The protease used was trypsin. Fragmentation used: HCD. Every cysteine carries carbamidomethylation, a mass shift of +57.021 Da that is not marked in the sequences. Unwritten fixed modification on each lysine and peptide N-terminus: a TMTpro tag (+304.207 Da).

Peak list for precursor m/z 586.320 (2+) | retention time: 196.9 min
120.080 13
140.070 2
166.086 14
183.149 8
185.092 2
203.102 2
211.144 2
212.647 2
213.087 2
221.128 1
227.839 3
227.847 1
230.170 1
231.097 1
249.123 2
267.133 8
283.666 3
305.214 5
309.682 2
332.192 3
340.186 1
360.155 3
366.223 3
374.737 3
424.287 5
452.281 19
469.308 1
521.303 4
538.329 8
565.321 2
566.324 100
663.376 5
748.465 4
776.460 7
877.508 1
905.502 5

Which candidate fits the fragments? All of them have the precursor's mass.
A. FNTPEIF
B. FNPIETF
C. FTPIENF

Candidate B, FNPIETF. Matched ions (b and y): 3 for A, 7 for B and 2 for C.

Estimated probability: 0.99
Identified fragments:
y1	166.086
y2	267.133
b1	452.281
b2	566.324
b3	663.376
b4	776.460
b5	905.502
y2-H2O	249.123
a1	424.287
a2	538.329
a4	748.465
a5	877.508
int. PI-CO	183.149
int. ET-CO	203.102
int. PI	211.144
int. ET-H2O	213.087
int. ET	231.097
int. PIE	340.186
F immonium	120.080
whole tag	305.214